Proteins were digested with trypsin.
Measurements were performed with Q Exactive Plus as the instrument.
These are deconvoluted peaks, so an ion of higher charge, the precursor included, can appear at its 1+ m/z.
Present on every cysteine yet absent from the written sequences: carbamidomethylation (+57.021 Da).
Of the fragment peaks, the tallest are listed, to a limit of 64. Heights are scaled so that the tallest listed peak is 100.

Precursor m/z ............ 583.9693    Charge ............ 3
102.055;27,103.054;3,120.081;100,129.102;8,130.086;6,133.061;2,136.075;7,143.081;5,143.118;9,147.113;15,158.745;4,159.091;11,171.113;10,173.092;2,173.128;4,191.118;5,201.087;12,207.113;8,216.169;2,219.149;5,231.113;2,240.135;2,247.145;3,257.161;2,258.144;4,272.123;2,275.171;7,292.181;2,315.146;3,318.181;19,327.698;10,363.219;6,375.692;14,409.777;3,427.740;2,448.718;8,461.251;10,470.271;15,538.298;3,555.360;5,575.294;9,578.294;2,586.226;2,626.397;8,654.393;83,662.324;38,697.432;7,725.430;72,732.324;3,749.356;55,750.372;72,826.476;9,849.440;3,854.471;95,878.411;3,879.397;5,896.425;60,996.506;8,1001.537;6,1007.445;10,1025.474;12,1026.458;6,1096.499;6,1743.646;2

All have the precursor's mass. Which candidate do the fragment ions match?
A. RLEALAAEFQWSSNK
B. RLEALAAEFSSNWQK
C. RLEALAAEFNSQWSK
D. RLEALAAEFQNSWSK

Select B (RLEALAAEFSSNWQK). Per candidate, the matched b and y ions number 15 for A, 19 for B, 15 for C and 15 for D.

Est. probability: 99%
Ions assigned: {"120.08": "imm. F", "854.47": "b8", "654.39": "b6", "725.43": "b7", "896.43": "y7", "749.36": "y6", "662.32": "y5", "102.06": "imm. E", "470.27": "b4", "147.11": "y1", "201.09": "internal-EA", "1025.47": "y8", "159.09": "imm. W", "461.25": "y3", "327.70": "b6^2", "575.29": "y4", "826.48": "a8", "448.72": "y7^2", "626.40": "a6", "129.10": "y1-H2O", "275.17": "y2", "697.43": "a7", "1096.50": "y9", "130.09": "y1-NH3", "363.22": "b7^2", "1001.54": "b9", "879.40": "y7-NH3", "191.12": "b3-H2O^2", "143.08": "internal-AA", "258.14": "y2-NH3", "878.41": "y7-H2O", "315.15": "internal-WQ", "732.32": "y6-NH3", "257.16": "y2-H2O", "427.74": "b8^2", "173.09": "internal-EA-CO", "272.12": "internal-AAE", "578.29": "precursor-NH3^3", "292.18": "b5^2"}